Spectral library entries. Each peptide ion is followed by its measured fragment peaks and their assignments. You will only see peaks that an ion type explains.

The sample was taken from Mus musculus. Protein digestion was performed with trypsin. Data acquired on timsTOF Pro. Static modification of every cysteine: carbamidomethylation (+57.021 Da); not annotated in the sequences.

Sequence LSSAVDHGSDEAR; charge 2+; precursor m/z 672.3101
1343.616[100.0] = precursor; 886.359[40.7] = y8; 634.281[25.6] = y6; 771.339[19.8] = y7; 615.769[17.5] = y12++
572.250[16.3] = y11++; 985.432[10.7] = y9; 577.257[8.2] = y5; 1143.493[6.8] = y11; 341.180[6.4] = b4-H2O
1056.481[5.2] = y10; 868.340[5.1] = y8-H2O; 528.744[5.0] = y10++; 458.258[4.8] = b5; 375.200[4.8] = y3
359.188[4.3] = b4; 345.177[4.1] = SSAV internal; 682.356[3.9] = a7; 386.173[3.7] = y7++; 246.157[2.7] = y2
490.219[2.5] = y4; 710.339[2.5] = b7; 754.310[2.4] = y7-NH3; 430.262[2.4] = a5; 1230.526[2.2] = y12
606.766[2.1] = y12-H2O++; 473.193[2.0] = y4-NH3; 767.367[1.8] = b8
Posterior probability: 99%